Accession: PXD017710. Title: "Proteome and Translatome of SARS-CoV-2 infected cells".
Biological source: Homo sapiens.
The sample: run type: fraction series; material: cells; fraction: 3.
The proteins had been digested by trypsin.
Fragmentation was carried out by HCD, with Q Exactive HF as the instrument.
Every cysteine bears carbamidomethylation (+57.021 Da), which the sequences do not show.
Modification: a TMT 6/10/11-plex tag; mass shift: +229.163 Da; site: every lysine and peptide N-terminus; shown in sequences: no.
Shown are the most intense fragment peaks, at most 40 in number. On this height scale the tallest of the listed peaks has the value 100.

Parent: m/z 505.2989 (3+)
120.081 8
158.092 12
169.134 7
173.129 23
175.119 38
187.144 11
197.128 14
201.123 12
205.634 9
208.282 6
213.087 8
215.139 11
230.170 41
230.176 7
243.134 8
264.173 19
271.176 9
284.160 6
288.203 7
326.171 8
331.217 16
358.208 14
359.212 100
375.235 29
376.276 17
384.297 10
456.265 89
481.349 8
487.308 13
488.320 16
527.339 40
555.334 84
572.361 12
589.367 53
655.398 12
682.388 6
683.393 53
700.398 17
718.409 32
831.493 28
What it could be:
* EPVQLETLSIR (99%)
PTMs: only the fixed ones
Chemical formula: C64[13C]4H117N16[15N]O21
Calculated mass: 1512.8714 Da
Precursor mass error: +2.3 ppm
Cleavages seen: 10 of 10
From protein: Small nuclear ribonucleoprotein Sm D1 (SNRPD1, P62314)
Position in protein: 51-61
Organism: Homo sapiens
Precursor neutral mass: 1512.875 Da
Residues the ladder does not order: none
Peak assignments: 359.212: b1; 456.265: b2; 555.334: b3; 683.393: b4; 589.367: y5; 230.170: tag ion; 527.339: a3; 175.119: y1; 718.409: y6; 375.235: y3; 831.493: y7; 173.129: LS-CO internal; 700.398: y6-H2O; 488.320: y4; 331.217: a1; 358.208: y3-NH3; 197.128: PV internal; 201.123: LS internal; 655.398: a4; 158.092: y1-NH3; 215.139: TL internal; 187.144: TL-CO internal; 271.176: y2-NH3; 243.134: LE internal; 169.134: PV-CO internal; 288.203: y2